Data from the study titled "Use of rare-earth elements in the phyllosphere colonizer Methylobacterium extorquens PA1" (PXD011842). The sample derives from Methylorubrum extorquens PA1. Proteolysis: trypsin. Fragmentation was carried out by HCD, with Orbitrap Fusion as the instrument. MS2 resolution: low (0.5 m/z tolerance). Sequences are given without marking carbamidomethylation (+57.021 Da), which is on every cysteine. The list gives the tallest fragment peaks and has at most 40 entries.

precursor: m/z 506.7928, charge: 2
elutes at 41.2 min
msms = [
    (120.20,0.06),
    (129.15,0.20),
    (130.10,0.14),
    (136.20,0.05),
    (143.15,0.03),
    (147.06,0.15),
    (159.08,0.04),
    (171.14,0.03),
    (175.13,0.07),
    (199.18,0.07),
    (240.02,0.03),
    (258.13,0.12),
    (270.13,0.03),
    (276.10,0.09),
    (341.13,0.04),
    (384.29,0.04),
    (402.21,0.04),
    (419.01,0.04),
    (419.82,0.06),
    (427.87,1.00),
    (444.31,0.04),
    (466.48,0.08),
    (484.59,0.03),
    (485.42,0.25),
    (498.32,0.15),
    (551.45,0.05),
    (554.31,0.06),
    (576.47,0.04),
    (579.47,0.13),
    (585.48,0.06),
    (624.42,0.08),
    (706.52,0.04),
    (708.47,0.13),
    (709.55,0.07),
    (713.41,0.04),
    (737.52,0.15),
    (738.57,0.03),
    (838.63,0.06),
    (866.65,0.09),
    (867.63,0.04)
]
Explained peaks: y1 at 147.06, y2 at 276.10, y5 at 585.48, y7 2+ at 427.87, b1 at 159.08, b5 at 624.42, b6 at 737.52, b7 at 866.65, y1-H2O at 129.15, y2-H2O at 258.13, a7 at 838.63, b6 iso1 at 738.57, b7 iso1 at 867.63
Best candidate: (+43.01)-DLRPVIEK
Estimated probability: 0.85
Competing matches: none of these (0.15)
Molecular formula: C44H77N13O14
Calculated monoisotopic mass: 1011.5713 Da
Error: -0.2 ppm
Intensity explained: 53%
Bond coverage: 5 of 7
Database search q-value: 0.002
Measured neutral mass: 1011.571 Da
Order taken from the database: L2-R3, P4-V5